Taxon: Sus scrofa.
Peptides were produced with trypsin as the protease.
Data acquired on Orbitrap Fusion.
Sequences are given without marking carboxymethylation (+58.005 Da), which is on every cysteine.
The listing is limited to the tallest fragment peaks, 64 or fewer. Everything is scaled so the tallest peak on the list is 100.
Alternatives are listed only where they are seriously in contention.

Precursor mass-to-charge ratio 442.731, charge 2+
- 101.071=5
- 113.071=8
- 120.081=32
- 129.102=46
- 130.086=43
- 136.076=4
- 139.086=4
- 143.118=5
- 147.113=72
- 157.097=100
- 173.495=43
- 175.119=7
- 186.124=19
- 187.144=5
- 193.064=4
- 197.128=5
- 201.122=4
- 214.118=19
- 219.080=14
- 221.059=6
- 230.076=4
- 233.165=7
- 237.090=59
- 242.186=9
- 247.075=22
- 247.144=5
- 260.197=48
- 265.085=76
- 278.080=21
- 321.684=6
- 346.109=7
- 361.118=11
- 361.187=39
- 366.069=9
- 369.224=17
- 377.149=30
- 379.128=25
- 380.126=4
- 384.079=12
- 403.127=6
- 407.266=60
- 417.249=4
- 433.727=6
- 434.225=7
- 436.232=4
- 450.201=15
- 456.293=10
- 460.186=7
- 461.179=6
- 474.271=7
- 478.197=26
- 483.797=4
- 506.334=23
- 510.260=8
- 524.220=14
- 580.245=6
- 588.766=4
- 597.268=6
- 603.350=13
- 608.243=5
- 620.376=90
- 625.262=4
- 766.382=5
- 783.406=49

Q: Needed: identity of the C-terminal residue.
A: K (lysine).

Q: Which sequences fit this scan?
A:
  TM[Dioxidation]NVFLK (0.90)

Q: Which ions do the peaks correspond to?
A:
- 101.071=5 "?"
- 113.071=8 "?"
- 120.081=32 "immonium F"
- 129.102=46 "y1-H2O"
- 130.086=43 "y1-NH3"
- 136.076=4 "?"
- 139.086=4 "?"
- 143.118=5 "?"
- 147.113=72 "y1"
- 157.097=100 "?"
- 173.495=43 "?"
- 175.119=7 "?"
- 186.124=19 "internal NV-CO"
- 187.144=5 "?"
- 193.064=4 "?"
- 197.128=5 "?"
- 201.122=4 "?"
- 214.118=19 "internal NV"
- 219.080=14 "?"
- 221.059=6 "?"
- 230.076=4 "?"
- 233.165=7 "?"
- 237.090=59 "a2"
- 242.186=9 "y2-H2O"
- 247.075=22 "b2-H2O"
- 247.144=5 "internal VF"
- 260.197=48 "y2"
- 265.085=76 "b2"
- 278.080=21 "internal M[Dioxidation]N"
- 321.684=6 "?"
- 346.109=7 "?"
- 361.118=11 "b3-H2O"
- 361.187=39 "internal NVF"
- 366.069=9 "?"
- 369.224=17 "?"
- 377.149=30 "internal M[Dioxidation]NV"
- 379.128=25 "b3"
- 380.126=4 "?"
- 384.079=12 "?"
- 403.127=6 "?"
- 407.266=60 "y3"
- 417.249=4 "?"
- 433.727=6 "precursor-H2O^2"
- 434.225=7 "?"
- 436.232=4 "?"
- 450.201=15 "a4"
- 456.293=10 "?"
- 460.186=7 "b4-H2O"
- 461.179=6 "?"
- 474.271=7 "internal NVFL"
- 478.197=26 "b4"
- 483.797=4 "?"
- 506.334=23 "y4"
- 510.260=8 "?"
- 524.220=14 "internal M[Dioxidation]NVF"
- 580.245=6 "?"
- 588.766=4 "?"
- 597.268=6 "a5"
- 603.350=13 "y5-NH3"
- 608.243=5 "b5-NH3"
- 620.376=90 "y5"
- 625.262=4 "b5"
- 766.382=5 "y6-NH3"
- 783.406=49 "y6"

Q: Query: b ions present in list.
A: b2, b3, b4 and b5.